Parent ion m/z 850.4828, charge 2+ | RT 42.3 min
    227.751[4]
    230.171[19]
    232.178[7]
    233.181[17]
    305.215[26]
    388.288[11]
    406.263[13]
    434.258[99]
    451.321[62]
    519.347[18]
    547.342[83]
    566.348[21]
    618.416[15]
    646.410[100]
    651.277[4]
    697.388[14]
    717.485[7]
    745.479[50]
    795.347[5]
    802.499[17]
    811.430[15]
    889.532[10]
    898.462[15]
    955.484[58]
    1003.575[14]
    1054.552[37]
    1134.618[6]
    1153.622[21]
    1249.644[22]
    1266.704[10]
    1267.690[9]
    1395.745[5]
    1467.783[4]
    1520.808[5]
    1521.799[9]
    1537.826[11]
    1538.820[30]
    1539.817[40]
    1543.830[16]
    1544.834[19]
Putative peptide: [+304.2071]-EIVVGSNMDK[+304.2071]
How sure: confident, 99%
Next best: n/a
Elemental formula: C61[13C]14H128N14[15N]4O23S
Mass error: +2.3 ppm
Intensity explained: 77%
Observed mass: 1698.951 Da
Assignments: 305.215 cleaved tag, 406.263 a1, 434.258 b1, 451.321 y1, 519.347 a2, 547.342 b2, 566.348 y2, 618.416 a3, 646.410 b3, 697.388 y3, 717.485 a4, 745.479 b4, 802.499 b5, 811.430 y4, 889.532 b6, 898.462 y5, 955.484 y6, 1003.575 b7, 1054.552 y7, 1134.618 b8, 1153.622 y8, 1249.644 b9, 1266.704 y9

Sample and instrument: The sample is from Homo sapiens. Conditions of this sample: material: cells. Protein cleavage by trypsin. MS2 fragmentation method: HCD.